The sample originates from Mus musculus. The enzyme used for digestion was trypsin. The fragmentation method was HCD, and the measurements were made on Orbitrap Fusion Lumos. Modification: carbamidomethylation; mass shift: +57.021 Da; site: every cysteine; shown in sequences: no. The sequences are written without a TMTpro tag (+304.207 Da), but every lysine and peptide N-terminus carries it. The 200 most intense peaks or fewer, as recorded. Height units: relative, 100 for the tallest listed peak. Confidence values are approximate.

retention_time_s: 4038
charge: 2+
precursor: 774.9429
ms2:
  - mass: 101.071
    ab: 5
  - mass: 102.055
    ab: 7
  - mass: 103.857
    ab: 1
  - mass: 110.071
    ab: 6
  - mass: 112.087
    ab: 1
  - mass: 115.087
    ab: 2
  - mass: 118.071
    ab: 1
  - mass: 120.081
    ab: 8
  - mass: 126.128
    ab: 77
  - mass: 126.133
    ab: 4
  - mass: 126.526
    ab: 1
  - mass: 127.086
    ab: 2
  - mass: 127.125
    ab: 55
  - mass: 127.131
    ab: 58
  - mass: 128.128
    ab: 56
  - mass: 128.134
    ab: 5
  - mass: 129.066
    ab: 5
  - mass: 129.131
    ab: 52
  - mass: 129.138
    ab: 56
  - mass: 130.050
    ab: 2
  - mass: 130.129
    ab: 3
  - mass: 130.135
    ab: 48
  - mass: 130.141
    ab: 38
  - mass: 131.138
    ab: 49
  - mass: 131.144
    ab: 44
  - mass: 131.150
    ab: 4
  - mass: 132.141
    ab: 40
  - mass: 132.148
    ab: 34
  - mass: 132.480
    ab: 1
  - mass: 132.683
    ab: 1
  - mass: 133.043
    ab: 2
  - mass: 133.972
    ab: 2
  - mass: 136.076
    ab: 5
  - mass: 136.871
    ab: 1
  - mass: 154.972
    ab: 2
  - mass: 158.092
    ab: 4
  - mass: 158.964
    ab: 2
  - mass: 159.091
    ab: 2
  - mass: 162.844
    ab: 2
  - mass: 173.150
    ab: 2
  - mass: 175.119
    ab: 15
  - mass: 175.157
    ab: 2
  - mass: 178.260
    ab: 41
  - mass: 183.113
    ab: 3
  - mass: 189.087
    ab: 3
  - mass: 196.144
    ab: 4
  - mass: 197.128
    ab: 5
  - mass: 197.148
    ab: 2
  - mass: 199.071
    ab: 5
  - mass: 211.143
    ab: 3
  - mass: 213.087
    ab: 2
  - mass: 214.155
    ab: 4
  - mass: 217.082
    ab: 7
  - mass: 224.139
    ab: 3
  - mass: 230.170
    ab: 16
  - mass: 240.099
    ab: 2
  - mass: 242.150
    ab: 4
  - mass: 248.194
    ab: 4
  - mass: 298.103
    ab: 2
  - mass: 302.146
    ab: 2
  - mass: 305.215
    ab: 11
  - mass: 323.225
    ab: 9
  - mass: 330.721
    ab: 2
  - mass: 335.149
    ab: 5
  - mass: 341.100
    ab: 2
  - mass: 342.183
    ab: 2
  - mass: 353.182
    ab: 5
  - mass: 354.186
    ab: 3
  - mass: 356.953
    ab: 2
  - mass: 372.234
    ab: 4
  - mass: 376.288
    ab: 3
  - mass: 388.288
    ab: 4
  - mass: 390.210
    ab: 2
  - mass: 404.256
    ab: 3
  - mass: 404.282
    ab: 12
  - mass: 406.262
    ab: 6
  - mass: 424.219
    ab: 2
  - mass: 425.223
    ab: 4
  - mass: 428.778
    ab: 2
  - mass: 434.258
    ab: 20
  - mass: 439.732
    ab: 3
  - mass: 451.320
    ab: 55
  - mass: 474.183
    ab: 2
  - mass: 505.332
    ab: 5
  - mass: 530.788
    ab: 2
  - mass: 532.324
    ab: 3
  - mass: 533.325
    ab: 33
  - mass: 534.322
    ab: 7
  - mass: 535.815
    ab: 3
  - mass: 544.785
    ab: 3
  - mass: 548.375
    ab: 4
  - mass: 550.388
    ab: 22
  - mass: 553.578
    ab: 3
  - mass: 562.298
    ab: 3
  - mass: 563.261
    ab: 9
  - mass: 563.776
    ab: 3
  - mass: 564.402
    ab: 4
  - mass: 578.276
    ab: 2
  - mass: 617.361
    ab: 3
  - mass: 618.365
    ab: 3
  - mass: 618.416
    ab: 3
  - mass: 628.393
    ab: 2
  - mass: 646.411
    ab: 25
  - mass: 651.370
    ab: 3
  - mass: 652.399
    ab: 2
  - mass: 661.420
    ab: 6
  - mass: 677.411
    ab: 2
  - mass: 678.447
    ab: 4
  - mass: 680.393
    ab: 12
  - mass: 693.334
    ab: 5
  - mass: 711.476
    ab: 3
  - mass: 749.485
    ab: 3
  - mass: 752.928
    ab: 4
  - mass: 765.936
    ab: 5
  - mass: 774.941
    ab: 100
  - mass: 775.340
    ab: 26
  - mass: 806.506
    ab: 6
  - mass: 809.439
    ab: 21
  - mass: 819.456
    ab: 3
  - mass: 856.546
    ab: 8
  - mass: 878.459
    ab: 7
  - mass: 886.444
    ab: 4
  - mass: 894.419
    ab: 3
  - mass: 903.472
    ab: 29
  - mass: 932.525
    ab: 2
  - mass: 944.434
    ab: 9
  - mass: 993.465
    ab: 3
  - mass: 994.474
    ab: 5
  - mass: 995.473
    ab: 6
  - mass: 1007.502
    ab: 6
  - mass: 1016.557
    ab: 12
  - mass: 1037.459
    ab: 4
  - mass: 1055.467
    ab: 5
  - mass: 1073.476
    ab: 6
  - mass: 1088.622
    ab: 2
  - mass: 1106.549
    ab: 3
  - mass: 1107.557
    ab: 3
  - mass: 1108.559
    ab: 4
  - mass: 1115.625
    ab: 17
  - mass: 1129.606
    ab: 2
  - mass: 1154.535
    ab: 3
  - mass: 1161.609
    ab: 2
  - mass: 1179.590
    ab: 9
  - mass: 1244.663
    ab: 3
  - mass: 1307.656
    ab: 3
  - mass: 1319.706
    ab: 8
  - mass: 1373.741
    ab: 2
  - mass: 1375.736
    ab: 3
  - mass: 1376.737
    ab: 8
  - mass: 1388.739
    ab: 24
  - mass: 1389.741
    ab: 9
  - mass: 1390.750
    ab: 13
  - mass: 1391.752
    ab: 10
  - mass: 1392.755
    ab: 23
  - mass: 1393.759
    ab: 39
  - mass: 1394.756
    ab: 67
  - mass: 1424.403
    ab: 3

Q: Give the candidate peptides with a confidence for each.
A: EVLPLMTAAGSR
P(correct): 99%
Alternatives: n/a

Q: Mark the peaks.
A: y1 = 175.119; y4 = 390.210; y6 = 562.298; y7 = 693.334; y9 = 903.472; y10 = 1016.557; y11 = 1115.625; b1 = 434.258; b2 = 533.325; b3 = 646.411; b5 = 856.546; y1-NH3 = 158.092; y3-NH3 = 302.146; y9-NH3 = 886.444; b3-H2O = 628.393; a1 = 406.262; a2 = 505.332; a3 = 618.416; parent-H2O++ = 765.936; parent++ = 774.941; int PLM = 342.183; E immonium = 102.055; R-NH3 immonium = 112.087; whole tag = 305.215; tag reporter = 126.128; tag reporter = 126.133; tag reporter = 127.125; tag reporter = 127.131; tag reporter = 128.128; tag reporter = 128.134; tag reporter = 129.131; tag reporter = 129.138; tag reporter = 130.129; tag reporter = 130.135; tag reporter = 130.141; tag reporter = 131.138; tag reporter = 131.144; tag reporter = 131.150; tag reporter = 132.141; tag reporter = 132.148